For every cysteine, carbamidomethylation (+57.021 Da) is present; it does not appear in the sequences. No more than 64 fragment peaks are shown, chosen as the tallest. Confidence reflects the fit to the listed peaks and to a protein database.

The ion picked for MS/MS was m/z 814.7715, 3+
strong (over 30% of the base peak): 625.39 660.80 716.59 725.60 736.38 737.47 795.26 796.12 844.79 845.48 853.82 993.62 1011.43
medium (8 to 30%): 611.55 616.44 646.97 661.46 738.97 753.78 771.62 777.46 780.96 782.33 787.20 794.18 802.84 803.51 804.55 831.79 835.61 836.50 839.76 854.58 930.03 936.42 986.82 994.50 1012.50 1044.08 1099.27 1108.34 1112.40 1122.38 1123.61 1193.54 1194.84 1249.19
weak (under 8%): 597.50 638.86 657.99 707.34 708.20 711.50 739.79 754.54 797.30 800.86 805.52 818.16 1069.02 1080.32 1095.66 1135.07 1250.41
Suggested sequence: LNGADIARAETHAEGTVPLHTLR
Assignment confidence: 99%
Mods: none | Mass error: +6.2 ppm | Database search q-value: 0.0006 | Protein match: Small ribosomal subunit protein uS3 (rpsC, A0A2T5IP89) | Position in protein: 156-178 | Measured neutral mass: 2441.293 Da
Ions assigned:
597.50  y11²⁺
616.44  b12-H2O²⁺
625.39  b12²⁺
660.80  b13²⁺
707.34  y13-H2O²⁺
716.59  y13²⁺
725.60  b14²⁺
736.38  y6
737.47  y6 isotope
753.78  b15²⁺
780.96  y14²⁺
795.26  b16-H2O²⁺
804.55  b16²⁺
835.61  y7
844.79  b17-H2O²⁺
853.82  b17²⁺
930.03  y17²⁺
936.42  y8
986.82  y18²⁺
993.62  y9
994.50  y9 isotope
1011.43  b10
1012.50  b10 isotope
1044.08  y19²⁺
1069.02  b21-H2O²⁺
1108.34  y21²⁺
1112.40  b11
1122.38  y10
1193.54  y11

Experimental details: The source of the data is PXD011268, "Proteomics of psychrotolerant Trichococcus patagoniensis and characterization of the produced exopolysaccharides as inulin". Sample organism: Trichococcus patagoniensis. Experimental condition: strain: DSM 18806T; material: cells; treatment: growth at 0 °C; extract: French press lysate, in-gel tryptic digest; fraction: gel slice d. Proteins were proteolysed with trypsin. The mass spectrometer used was LTQ Orbitrap, with CID as the fragmentation method. Expect fragment mass errors of up to 0.5 m/z.